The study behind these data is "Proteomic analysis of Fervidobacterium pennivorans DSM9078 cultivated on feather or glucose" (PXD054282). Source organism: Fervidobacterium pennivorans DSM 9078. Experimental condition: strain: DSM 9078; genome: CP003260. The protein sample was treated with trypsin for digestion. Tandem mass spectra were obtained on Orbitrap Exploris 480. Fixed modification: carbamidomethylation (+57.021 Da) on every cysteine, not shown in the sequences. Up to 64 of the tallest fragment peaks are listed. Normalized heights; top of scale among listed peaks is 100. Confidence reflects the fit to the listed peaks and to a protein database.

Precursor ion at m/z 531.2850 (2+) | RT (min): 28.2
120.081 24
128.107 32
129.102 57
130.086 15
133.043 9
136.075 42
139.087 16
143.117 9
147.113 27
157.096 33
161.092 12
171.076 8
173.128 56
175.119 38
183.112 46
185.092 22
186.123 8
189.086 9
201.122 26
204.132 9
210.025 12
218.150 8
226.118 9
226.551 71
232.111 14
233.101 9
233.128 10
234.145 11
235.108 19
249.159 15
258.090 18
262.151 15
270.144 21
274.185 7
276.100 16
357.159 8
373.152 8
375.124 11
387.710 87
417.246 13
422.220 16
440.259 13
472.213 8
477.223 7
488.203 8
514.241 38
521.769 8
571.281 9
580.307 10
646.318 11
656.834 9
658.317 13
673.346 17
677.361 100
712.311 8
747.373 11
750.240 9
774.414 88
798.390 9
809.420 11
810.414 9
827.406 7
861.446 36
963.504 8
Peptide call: VTSPPYNVGK
Reliability: near certain
Calculated monoisotopic mass: 1060.5553 Da
Precursor error: +0.1 ppm
Matched intensity: 55%
Cleavages seen: 7 of 9
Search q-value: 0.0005
From protein: Methyltransferase (Ferpe_1738, H9UE48)
Protein's organism: Fervidobacterium pennivorans
Peptide ends: one end was not made by the enzyme
Stretches of unproven order: V1-T2, N7-V8
Peak identities:
  147.113 y1
  204.132 y2
  417.246 y4
  580.307 y5
  677.361 y6
  774.414 y7
  387.710 y7^2+
  861.446 y8
  201.122 b2
  129.102 y1-18
  130.086 y1-17
  186.123 y2-18
  422.220 y8-18^2+
  183.112 b2-18
  270.144 b3-18
  173.128 a2
  157.096 internal VG
  161.092 internal TS-28
  171.076 internal TS-18
  185.092 internal SP
  189.086 internal TS
  136.075 imm Y